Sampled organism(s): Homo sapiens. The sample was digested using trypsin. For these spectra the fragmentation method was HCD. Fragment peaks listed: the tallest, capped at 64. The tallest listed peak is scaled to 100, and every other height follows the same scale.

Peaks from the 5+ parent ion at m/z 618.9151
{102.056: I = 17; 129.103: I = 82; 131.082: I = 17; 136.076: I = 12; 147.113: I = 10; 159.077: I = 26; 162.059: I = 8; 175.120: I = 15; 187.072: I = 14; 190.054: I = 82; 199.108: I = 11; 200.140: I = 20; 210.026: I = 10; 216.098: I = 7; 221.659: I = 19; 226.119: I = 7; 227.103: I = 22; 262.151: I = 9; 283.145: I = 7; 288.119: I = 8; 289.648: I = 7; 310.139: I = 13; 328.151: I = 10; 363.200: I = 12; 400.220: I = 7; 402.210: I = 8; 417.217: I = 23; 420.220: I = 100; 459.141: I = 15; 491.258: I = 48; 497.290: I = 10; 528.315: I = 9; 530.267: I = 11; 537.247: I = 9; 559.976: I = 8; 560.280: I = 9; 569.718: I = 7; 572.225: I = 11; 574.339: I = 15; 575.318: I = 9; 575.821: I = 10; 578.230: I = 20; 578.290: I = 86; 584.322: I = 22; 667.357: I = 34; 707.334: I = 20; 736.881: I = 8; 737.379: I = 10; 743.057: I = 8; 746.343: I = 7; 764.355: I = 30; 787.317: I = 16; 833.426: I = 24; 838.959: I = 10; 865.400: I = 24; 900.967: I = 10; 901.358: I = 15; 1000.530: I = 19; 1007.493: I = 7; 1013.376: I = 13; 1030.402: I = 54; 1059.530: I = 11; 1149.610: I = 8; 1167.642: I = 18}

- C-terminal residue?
  Arginine (R).

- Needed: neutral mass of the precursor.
  That works out to 3089.539 Da: (m/z − 1.00728) × 5.

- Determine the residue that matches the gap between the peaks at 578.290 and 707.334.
  That is a gap of 129.044, so it matches glutamate (E) (residue mass 129.043).

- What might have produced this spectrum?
  AKAEKPPLSASSPQQRPPEPETGESAGTSR
Confidence: 0.99
Lower-ranked matches: none

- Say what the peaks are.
  175.120,y1+
262.151,y2+
363.200,y3+
420.220,y4+
491.258,y5+
578.290,y6+
289.648,y6++
707.334,y7+
764.355,y8+
865.400,y9+
200.140,b2+
400.220,b4+
528.315,b5+
497.290,b10++
1167.642,b12+
584.322,b12++
838.959,b16++
1000.530,b19++
667.357,b19+++
402.210,y4-H2O+
560.280,y6-H2O+
746.343,y8-H2O+
537.247,y11-H2O++
575.318,b12-H2O++
131.082,int. SA-CO
159.077,int. SA
187.072,int. GE
199.108,int. PE-CO
216.098,int. SAG
226.119,int. PQ
227.103,int. PE
288.119,int. ETG
310.139,int. PET-H2O
328.151,int. PET
102.056,Imm-E
575.821,b12-H2O++ isotope

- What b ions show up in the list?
  b2, b4, b5, b10, b12, b16 and b19.

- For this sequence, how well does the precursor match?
  m/z (calc) = 618.9148; error = +0.4 ppm.

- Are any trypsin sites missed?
  1 missed: after K2.

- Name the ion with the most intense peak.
  Identity of m/z 420.220: y4+ - the last 4 residues (GTSR), charge 1+.